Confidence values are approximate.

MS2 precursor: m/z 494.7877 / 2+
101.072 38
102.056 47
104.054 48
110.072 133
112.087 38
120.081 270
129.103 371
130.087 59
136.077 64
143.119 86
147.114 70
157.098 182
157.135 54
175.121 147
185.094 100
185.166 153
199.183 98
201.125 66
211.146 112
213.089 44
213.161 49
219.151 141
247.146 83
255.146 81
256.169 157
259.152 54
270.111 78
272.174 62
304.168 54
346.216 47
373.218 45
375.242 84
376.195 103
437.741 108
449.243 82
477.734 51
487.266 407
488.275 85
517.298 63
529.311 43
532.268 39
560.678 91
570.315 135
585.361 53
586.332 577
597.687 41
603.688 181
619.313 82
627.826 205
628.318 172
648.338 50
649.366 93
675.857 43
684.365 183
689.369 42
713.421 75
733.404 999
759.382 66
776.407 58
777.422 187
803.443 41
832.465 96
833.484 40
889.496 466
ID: VGVFVNTPR
Estimated probability: 0.99
Monoisotopic mass: 987.5502 Da
Mass error: +10.8 ppm
Explained intensity: 52%
Backbone bonds with an ion: 8 of 8
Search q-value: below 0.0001
Residues the ladder does not order: none
Matched peaks: y6+ = 733.404, y5+ = 586.332, y8+ = 889.496, y4+ = 487.266, a2+ = 129.103, imm. F = 120.081, b2+ = 157.098, b3+ = 256.169, y1+ = 175.121, int. VF-CO = 219.151, y7+ = 832.465, int. VF = 247.146, y2-NH3+ = 255.146, y2+ = 272.174, int. GVF = 304.168, int. VFV = 346.216, y3+ = 373.218, imm. R-NH3 = 112.087

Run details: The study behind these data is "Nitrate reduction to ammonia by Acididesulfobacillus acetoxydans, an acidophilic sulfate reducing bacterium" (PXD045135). The sample material stems from Acididesulfobacillus acetoxydans. Sample conditions: strain: DSM 29876; material: cells; medium: anoxic basal medium with glycerol and yeast extract; time: mid-exponential phase; treatment: nitrate as electron acceptor (20 mM nitrate). The proteins had been digested by trypsin. For these measurements the instrument was Orbitrap Exploris 480 and fragmentation was done by HCD.